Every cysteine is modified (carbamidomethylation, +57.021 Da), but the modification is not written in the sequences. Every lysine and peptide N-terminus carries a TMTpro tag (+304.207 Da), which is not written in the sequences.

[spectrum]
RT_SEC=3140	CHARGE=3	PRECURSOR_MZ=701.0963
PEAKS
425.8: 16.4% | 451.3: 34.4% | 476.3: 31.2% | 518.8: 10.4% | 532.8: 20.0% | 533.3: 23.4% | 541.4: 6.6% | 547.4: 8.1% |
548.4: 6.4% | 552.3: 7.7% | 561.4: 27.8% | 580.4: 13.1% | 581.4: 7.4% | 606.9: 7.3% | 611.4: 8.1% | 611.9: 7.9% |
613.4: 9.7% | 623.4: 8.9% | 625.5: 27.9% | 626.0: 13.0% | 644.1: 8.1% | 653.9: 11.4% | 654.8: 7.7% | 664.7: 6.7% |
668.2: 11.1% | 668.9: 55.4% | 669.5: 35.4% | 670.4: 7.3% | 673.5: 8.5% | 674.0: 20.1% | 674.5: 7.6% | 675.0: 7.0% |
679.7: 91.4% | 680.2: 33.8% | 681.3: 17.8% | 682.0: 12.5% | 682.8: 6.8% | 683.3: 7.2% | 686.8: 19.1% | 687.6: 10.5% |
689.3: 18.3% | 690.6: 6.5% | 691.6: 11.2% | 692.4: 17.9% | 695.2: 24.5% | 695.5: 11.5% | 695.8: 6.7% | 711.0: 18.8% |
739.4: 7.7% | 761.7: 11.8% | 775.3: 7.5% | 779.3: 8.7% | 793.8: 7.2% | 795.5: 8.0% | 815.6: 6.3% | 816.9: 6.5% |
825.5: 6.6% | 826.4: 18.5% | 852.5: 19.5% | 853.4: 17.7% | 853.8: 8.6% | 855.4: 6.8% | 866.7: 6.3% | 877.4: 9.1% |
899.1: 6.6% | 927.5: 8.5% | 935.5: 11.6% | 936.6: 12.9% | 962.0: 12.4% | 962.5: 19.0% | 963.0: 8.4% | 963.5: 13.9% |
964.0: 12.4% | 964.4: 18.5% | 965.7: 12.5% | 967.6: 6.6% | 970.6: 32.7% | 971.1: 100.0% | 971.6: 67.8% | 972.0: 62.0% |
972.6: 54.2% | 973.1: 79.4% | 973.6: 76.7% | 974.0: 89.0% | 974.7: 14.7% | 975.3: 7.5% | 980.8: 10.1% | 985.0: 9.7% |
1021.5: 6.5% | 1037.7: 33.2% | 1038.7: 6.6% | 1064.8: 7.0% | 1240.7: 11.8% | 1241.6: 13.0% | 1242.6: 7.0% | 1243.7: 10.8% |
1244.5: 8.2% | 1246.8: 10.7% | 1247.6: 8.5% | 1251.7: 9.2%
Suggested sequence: KITIGQGNTEK (99%)
Molecular formula: C74[13C]21H164N18[15N]6O27
Theoretical neutral mass: 2100.2724 Da
Error: -2.6 ppm
Share of listed intensity explained: 16%
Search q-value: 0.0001
From protein: Monofunctional C1-tetrahydrofolate synthase, mitochondrial (MTHFD1L, Q6UB35)
Labelled peaks: 425.8 [b2++]; 451.3 [y1]; 476.3 [b3++]; 561.4 [b5++]; 580.4 [y2]; 625.5 [b6++]; 653.9 [b7++]; 695.2 [precursor-H2O+++]; 711.0 [b8++]; 761.7 [b9++]; 795.5 [y4]; 852.5 [y5]; 1037.7 [y7]; 1038.7 [y7 iso1]; 1064.8 [b4]; 1251.7 [y9]

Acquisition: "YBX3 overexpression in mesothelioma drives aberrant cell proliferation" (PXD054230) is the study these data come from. The sample comes from Homo sapiens. Conditions of this sample: material: cultured cells; mixed conditions: mesothelioma patient-derived cell lines 7T, 8T, 13T and healthy primary control cells. The enzyme used for digestion was trypsin. Spectra were recorded on Orbitrap Fusion Lumos using CID fragmentation. Low-resolution MS/MS; allow 0.5 m/z on fragment masses.